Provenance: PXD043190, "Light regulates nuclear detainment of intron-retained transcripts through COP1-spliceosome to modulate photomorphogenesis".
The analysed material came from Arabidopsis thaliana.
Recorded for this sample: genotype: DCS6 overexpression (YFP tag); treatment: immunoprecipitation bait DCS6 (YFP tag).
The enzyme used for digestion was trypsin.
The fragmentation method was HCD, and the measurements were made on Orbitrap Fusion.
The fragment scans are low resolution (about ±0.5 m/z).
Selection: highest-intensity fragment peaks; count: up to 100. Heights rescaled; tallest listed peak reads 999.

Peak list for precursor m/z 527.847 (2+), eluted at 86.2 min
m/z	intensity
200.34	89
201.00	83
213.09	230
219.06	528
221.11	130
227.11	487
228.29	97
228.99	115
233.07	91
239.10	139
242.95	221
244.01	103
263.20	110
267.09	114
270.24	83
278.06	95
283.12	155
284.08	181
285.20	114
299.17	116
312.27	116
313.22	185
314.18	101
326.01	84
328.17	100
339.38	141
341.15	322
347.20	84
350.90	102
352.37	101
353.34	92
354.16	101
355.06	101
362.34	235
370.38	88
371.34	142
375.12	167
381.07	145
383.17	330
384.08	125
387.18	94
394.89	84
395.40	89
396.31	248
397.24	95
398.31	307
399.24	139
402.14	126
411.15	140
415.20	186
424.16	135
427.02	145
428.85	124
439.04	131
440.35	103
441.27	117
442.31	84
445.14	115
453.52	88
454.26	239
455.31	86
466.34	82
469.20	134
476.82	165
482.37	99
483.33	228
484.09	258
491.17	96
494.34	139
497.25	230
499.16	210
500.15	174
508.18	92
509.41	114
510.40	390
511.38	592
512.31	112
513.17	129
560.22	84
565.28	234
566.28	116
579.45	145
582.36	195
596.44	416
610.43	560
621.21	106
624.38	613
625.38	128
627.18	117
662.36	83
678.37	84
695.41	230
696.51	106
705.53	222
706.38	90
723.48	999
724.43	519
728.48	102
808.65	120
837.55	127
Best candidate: ILGGIGIVILS, very high, 99%
PTMs: none
Calculated mass: 1053.6798 Da
Matched intensity: 28%
Bond coverage: 8 of 10
Protein match: Small ribosomal subunit protein uS8c (rps8, P56801)
Species: Arabidopsis thaliana
Measured neutral mass: 1053.679 Da
Termini: one end was not made by the enzyme
Order not fixed by the main ion series: L10-S11
Fragment matches: {"219.06": "y2", "227.11": "b2", "284.08": "b3", "313.22": "a4", "341.15": "b4", "454.26": "b5", "455.31": "b5 M+1", "511.38": "b6", "512.31": "b6 M+1", "624.38": "b7", "625.38": "b7 M+1", "723.48": "b8", "724.43": "b8 M+1"}